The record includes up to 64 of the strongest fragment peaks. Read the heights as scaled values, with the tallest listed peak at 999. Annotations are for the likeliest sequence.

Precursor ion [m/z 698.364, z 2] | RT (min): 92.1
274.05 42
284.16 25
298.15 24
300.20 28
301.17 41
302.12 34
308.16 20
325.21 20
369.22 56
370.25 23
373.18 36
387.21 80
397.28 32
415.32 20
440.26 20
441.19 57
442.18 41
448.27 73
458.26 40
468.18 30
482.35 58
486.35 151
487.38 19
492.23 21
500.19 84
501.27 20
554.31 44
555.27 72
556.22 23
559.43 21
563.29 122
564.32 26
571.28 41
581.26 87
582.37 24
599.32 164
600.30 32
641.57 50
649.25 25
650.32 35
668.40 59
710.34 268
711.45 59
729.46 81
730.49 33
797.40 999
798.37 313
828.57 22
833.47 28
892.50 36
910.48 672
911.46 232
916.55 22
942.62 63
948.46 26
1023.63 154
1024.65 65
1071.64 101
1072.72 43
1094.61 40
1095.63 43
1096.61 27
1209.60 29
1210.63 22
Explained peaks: y3 = 301.17 | y4 = 448.27 | y5 = 563.29 | y6 = 710.34 | y7 = 797.40 | y8 = 910.48 | y9 = 1023.63 | y10 = 1094.61 | y11 = 1209.60 | b3 = 302.12 | b4 = 373.18 | b5 = 486.35 | b6 = 599.32 | b8 = 833.47 | b9 = 948.46 | b10 = 1095.63 | y8-18 = 892.50 | b5-18 = 468.18 | b6-18 = 581.26 | b7-18 = 668.40 | a5 = 458.26 | b5 13C = 487.38 | y5 13C = 564.32 | b6-18 13C = 582.37 | b6 13C = 600.30 | y6 13C = 711.45 | y7 13C = 798.37 | y8 13C = 911.46 | y9 13C = 1024.65 | b10 13C = 1096.61 | y11 13C = 1210.63
Peptide matches:
* VSDALLSFDFGPK (99%)
Theoretical neutral mass: 1394.7082 Da; Share of listed intensity explained: 75%; Cleavages seen: 9 of 12; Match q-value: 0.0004; Order not fixed by the main ion series: V1-S2, G11-K13

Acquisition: The study's record names Mesomycoplasma hyopneumoniae 232 and Mycoplasma feriruminatoris. Experimental condition: strain: 232; material: cells; medium: Hayflick medium without glucose with 0.5% sodium pyruvate; time: 48 h growth. Digested with trypsin. Peptides were fragmented with CID and the spectra were recorded on LTQ Orbitrap Velos. The fragment scans are low resolution (about ±0.5 m/z).